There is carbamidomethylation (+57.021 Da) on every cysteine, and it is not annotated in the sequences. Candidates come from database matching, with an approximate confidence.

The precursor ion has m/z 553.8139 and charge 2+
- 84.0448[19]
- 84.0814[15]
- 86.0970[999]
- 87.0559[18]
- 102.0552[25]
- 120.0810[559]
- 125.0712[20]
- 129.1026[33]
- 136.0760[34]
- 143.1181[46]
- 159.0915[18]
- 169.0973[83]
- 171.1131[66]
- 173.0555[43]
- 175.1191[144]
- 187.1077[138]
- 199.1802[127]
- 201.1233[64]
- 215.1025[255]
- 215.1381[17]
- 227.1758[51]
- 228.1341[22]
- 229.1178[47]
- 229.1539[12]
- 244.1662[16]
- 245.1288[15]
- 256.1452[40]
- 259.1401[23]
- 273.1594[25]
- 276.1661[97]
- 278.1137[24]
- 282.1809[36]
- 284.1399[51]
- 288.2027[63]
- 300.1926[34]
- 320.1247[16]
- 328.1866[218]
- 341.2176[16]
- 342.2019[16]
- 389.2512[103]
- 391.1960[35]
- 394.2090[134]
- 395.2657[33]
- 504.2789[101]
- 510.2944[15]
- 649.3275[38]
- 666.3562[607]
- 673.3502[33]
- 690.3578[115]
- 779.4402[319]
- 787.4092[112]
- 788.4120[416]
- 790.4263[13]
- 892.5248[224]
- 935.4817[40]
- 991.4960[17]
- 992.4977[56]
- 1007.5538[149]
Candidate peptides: {"VDLLNYITR": "very high"}
PTMs: none | Elemental formula: C50H83N13O15 | Calculated mass: 1105.6132 Da | Error: +0.1 ppm | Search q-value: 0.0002 | Protein match: Cystathionine beta-synthase (NEMVEDRAFT_v1g204029, A7RYI9) | Observed mass: 1105.613 Da | Order taken from the database: N5-Y6
Peak annotations:
immonium L/I 86.0970
immonium N 87.0559
immonium Y 136.0760
y1 175.1191
a2 187.1077
internal-LL-CO 199.1802
internal-DL-CO 201.1233
b2 215.1025
internal-IT 215.1381
internal-LL 227.1758
internal-LN 228.1341
internal-DL 229.1178
y2-NH3 259.1401
y2 276.1661
internal-NY 278.1137
a3 300.1926
b3 328.1866
internal-LLN 341.2176
internal-DLL 342.2019
y3 389.2512
internal-LNY 391.1960
y8++ 504.2789
y5-NH3 649.3275
y5 666.3562
y6 779.4402
y7 892.5248
y8 1007.5538

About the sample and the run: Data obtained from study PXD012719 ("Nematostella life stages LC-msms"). The sample is from Nematostella vectensis. Digest: trypsin. Data acquired on Q Exactive. Charge deconvolution was applied to those fragments whose charge was readable.